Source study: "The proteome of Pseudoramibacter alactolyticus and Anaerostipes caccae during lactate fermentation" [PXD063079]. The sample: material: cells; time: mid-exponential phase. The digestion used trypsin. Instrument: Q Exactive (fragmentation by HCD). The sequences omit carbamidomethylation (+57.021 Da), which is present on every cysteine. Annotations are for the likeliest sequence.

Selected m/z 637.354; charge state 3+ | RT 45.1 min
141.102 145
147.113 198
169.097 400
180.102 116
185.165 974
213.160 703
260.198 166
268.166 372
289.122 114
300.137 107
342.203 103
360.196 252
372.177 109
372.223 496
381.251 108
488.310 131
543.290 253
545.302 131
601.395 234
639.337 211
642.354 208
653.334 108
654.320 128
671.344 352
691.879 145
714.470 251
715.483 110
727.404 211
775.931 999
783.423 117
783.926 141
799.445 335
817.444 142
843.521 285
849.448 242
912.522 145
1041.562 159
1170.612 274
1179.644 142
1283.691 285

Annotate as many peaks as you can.
141.102 internal PA-CO, 147.113 y(1), 169.097 internal PA, 185.165 a(2), 213.160 b(2), 268.166 internal PAV, 342.203 internal VLE, 360.196 b(3), 372.177 internal LEE, 372.223 y(4), 381.251 internal PAVL, 543.290 y(6), 639.337 internal PAVLEE, 642.354 y(12)²⁺, 654.320 y(7)-NH3, 671.344 y(7), 691.879 y(13)²⁺, 727.404 y(14)²⁺, 775.931 y(15)²⁺, 799.445 y(8), 817.444 y(16)-CH4SO²⁺, 849.448 y(16)²⁺, 912.522 y(9), 1041.562 y(10), 1170.612 y(11), 1283.691 y(12)

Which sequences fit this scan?
1) VIM(ox)PAVLEEIKQGNPGAK (0.99)

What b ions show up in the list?
b2 and b3.

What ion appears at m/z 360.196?
What appears at m/z 360.196 is b(3), namely the first 3 residues (VIM), charge 1+.

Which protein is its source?
Uncharacterized protein (ANACAC_01344, B0MCQ2, Anaerostipes caccae), residues 81 to 98.